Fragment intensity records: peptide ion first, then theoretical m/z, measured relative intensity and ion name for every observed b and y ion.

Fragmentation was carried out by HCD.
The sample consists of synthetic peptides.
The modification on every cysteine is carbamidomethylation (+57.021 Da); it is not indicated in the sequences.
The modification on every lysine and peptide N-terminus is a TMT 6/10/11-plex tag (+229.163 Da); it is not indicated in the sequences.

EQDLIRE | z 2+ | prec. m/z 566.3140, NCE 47
148.06 2 <y1>
304.16 7 <y2>
359.21 17 <b1>
417.25 3 <y3>
487.27 13 <b2>
530.33 26 <y4>
602.30 100 <b3>
645.36 4 <y5>
715.38 20 <b4>
773.42 7 <y6>

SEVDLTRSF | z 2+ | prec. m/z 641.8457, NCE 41
166.09 7 <y1>
253.12 7 <y2>
317.20 8 <b1>
409.22 3 <y3>
446.24 22 <b2>
510.27 4 <y4>
515.79 7 <b7++>
545.31 15 <b3>
559.31 4 <b8++>
623.35 41 <y5>
660.34 100 <b4>
738.38 6 <y6>
773.42 23 <b5>
837.45 8 <y7>
874.47 7 <b6>
966.49 5 <y8>

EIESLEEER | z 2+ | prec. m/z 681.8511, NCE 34
175.12 82 <y1>
304.16 100 <y2>
359.21 51 <b1>
433.20 25 <y3>
472.30 18 <b2>
562.25 3 <y4>
601.34 25 <b3>
675.33 3 <y5>
688.37 29 <b4>
762.36 15 <y6>
801.46 17 <b5>
891.41 8 <y7>
930.50 23 <b6>
1004.49 12 <y8>
1059.54 18 <b7>
1188.58 8 <b8>

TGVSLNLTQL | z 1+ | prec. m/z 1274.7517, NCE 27
260.16 2 <y2>
331.22 11 <b1>
361.21 3 <y3>
388.24 7 <b2>
487.31 48 <b3>
574.34 35 <b4>
588.34 2 <y5>
687.42 57 <b5>
788.45 2 <y7>
801.47 75 <b6>
914.55 100 <b7>
944.54 5 <y9>
1015.60 78 <b8>
1143.66 70 <b9>

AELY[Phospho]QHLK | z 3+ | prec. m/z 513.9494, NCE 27
313.71 44 <y3++>
376.28 86 <y1>
377.74 4 <y4++>
430.25 10 <b2>
489.36 79 <y2>
499.26 6 <y5++>
526.24 100 <b6++>
543.33 16 <b3>
555.80 10 <y6++>
582.79 39 <b7++>
620.32 3 <y7++>
626.42 20 <y3>
786.36 14 <b4>
914.42 18 <b5>

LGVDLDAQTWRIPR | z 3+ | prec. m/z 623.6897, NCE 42
175.12 62 <y1>
271.18 4 <y4++>
272.17 62 <y2>
343.25 34 <b1>
385.26 27 <y3>
400.28 35 <b2>
414.75 6 <y6++>
478.77 4 <y7++>
499.34 32 <b3>
514.29 100 <y8++>
571.81 4 <y9++>
614.37 97 <b4>
628.35 22 <y10++>
685.86 3 <y11++>
727.46 12 <b5>
735.40 1 <y12++>
742.91 6 <b11++>
763.91 7 <y13++>
828.48 3 <y6>
842.48 41 <b6>
847.97 3 <b13++>
913.52 6 <b7>
956.54 1 <y7>
1027.58 2 <y8>
1041.58 3 <b8>
1142.63 2 <b9>

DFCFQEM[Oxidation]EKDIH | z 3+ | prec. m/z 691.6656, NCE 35
156.08 100 <y1>
269.16 24 <y2>
345.20 15 <b1>
371.23 2 <y4++>
384.19 4 <y3>
435.75 2 <y5++>
492.27 11 <b2>
652.30 30 <b3>
741.45 3 <y4>
799.36 11 <b4>
870.49 3 <y5>
902.92 8 <b10++>
927.42 10 <b5>
959.46 2 <b11++>
1056.47 4 <b6>

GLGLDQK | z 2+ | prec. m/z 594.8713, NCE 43
287.19 64 <b1>
376.28 80 <y1>
400.28 21 <b2>
457.30 48 <b3>
504.33 95 <y2>
570.38 20 <b4>
619.36 22 <y3>
685.41 100 <b5>
732.45 7 <y4>
789.47 27 <y5>
813.47 12 <b6>
902.55 9 <y6>